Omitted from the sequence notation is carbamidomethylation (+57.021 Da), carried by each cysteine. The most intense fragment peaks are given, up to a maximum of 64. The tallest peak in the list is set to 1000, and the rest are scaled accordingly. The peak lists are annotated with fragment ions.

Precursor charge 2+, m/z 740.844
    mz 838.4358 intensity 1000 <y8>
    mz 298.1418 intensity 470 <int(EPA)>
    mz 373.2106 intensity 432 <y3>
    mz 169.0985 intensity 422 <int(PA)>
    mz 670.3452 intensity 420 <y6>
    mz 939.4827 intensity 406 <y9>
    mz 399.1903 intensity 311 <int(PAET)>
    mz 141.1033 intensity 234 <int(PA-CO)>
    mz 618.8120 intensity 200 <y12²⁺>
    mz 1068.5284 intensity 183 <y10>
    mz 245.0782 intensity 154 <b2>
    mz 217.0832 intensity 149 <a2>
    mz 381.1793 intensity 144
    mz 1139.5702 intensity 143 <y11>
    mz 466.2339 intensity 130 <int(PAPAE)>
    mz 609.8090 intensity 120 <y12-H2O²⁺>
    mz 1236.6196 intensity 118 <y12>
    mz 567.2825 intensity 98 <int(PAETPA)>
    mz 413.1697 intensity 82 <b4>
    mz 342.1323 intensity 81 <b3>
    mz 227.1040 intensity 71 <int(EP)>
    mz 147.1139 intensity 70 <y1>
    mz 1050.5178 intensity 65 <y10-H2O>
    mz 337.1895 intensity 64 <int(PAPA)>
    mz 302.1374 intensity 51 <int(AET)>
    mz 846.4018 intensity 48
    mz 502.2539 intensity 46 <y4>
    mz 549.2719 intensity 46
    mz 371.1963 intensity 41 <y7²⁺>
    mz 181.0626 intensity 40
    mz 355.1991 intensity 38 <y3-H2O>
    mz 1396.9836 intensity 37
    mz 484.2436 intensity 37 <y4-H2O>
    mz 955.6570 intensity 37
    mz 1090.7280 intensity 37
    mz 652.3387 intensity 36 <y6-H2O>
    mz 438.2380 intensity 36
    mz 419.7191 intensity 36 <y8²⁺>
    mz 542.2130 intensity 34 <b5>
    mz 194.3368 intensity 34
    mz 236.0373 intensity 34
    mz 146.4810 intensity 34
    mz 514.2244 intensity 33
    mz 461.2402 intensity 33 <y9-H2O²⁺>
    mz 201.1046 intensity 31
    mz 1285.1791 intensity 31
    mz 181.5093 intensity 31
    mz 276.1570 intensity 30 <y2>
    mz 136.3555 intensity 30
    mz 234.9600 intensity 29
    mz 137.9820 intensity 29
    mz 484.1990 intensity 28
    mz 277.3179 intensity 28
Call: DEPAETPAPAEPEK - secure
PTMs: none
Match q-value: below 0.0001
Protein match: SWI/SNF complex subunit SMARCC2 (LOC113499562, A0A7E5W5W6)
Organism: Trichoplusia ni
Neutral mass: 1479.673 Da
Residues the ladder does not order: D1-E2, P9-A10

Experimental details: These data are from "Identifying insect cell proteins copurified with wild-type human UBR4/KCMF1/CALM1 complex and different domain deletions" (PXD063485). organism=Trichoplusia ni. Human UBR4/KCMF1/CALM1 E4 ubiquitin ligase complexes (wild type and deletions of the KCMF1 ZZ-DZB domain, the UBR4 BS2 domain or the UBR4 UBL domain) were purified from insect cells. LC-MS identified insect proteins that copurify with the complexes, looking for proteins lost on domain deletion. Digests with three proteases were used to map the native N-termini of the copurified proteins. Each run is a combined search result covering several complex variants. Experimental condition: strain: High Five cells; material: purified recombinant human UBR4/KCMF1/CALM1 complex with copurified insect proteins; extract: HisTrap affinity and size-exclusion purification. Peptides were produced with trypsin as the protease. The fragmentation method was HCD, and the measurements were made on Orbitrap Exploris 480.